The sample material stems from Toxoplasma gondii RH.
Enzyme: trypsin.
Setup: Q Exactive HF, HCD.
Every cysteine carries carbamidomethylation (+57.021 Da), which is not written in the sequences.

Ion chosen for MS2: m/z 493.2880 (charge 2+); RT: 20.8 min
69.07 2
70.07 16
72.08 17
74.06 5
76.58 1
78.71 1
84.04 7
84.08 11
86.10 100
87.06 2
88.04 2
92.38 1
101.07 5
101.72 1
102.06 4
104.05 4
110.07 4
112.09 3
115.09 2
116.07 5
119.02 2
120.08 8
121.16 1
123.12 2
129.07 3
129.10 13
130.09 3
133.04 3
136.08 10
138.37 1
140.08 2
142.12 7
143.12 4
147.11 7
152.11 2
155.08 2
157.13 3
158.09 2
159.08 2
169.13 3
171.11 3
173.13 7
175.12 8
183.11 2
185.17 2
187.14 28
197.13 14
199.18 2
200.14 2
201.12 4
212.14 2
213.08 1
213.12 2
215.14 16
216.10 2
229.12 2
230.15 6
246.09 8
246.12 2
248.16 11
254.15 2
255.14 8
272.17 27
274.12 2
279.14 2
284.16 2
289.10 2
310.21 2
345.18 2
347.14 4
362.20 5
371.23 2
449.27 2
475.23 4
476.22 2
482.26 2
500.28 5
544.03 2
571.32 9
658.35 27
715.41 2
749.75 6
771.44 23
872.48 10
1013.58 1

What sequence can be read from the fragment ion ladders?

Precursor: m/z 493.2880; charge: 2+; neutral mass: 984.561 Da.

y ions: C-terminus first, starting mass water plus a proton (19.018):
y1 175.12: +156.10 = R
y2 272.17: +97.05 = P
y4 500.28: +228.11 = perhaps D + L/I, or E + V, or M + P (order unknown)
y5 571.32: +71.04 = A
y6 658.35: +87.03 = S
y7 771.44: +113.09 = L/I
y8 872.48: +101.04 = T
Step from the final y ion to the whole peptide (MH+): 113.09 = L/I

These steps get as far as LTLSA<gap 228.11>PR, leaving the gaps open. Leu and Ile weigh the same, so both are written L.

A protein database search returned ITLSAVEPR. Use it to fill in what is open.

- VE: calculated 228.111, observed 228.11
Its calculated mass is 984.560 Da, and the precursor gives 984.561.

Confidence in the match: almost certain
Annotated peaks: 86.10 (imm L/I), 187.14 (a2), 658.35 (y6), 272.17 (y2), 771.44 (y7), 72.08 (imm V), 215.14 (b2), 70.07 (imm P), 197.13 (b2-H2O), 872.48 (y8), 571.32 (y5), 175.12 (y1), 255.14 (y2-NH3), 173.13 (internal LS-CO), 84.04 (imm E-H2O), 500.28 (y4), 74.06 (imm T), 201.12 (internal LS), 102.06 (imm E), 143.12 (internal AV-CO), 171.11 (internal AV), 112.09 (imm R-NH3), 158.09 (y1-NH3), 183.11 (internal LS-H2O), 159.08 (internal SA), 310.21 (b3-H2O), 371.23 (internal LSAV), 229.12 (internal VE)